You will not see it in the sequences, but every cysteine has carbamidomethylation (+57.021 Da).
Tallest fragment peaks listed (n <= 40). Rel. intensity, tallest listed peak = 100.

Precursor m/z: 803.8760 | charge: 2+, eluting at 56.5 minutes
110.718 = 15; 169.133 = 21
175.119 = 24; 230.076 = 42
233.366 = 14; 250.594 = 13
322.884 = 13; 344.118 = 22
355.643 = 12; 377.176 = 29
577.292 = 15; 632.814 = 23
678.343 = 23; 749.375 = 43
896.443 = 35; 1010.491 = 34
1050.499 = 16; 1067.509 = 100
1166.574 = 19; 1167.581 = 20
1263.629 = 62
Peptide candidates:
1. DNNPVGNFATTVSDR (99%)
Backbone bonds with an ion: 11 of 14 | Residues whose order the peaks leave open: D1-N2, T11-V12, S13-D14
Peak annotations: 175.119 y1; 377.176 y3; 577.292 y5; 678.343 y6; 749.375 y7; 896.443 y8; 1010.491 y9; 1067.509 y10; 1166.574 y11; 1263.629 y12; 230.076 b2; 344.118 b3; 1167.581 y11 isotope

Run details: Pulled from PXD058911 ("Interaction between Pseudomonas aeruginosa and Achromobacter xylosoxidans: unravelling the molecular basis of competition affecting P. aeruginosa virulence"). Species listed for the study: Pseudomonas aeruginosa and Achromobacter xylosoxidans. Protease for the digest: trypsin. Instrument = Q Exactive HF.